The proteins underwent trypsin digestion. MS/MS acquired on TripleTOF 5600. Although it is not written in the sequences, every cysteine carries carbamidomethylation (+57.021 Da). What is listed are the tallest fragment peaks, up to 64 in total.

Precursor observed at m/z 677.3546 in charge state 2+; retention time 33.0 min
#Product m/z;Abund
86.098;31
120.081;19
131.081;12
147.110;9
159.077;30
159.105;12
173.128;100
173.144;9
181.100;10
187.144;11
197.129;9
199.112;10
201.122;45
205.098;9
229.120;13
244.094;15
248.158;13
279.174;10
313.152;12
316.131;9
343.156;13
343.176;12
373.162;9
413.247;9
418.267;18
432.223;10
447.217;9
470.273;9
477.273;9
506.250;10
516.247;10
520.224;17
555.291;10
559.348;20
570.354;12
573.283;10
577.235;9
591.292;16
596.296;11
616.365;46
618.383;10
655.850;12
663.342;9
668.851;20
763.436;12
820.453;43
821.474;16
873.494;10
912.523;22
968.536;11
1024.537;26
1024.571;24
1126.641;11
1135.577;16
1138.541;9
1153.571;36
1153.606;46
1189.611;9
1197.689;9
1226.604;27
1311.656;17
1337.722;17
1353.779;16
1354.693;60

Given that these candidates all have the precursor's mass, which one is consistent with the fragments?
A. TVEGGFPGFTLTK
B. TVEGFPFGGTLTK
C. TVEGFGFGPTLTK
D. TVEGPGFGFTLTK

Answer: C, TVEGFGFGPTLTK.

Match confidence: almost certain, 99%
Labelled peaks: 86.098 [immonium L/I]; 120.081 [immonium F]; 147.110 [y1]; 173.128 [a2]; 201.122 [b2]; 205.098 [GF internal]; 229.120 [VE internal]; 248.158 [y2]; 516.247 [b5-H2O]; 559.348 [y5]; 616.365 [y6]; 668.851 [precursor-NH3^2]; 763.436 [y7]; 820.453 [y8]; 1024.537 [y10]; 1135.577 [y11-H2O]; 1153.606 [y11]; 1189.611 [b12-H2O]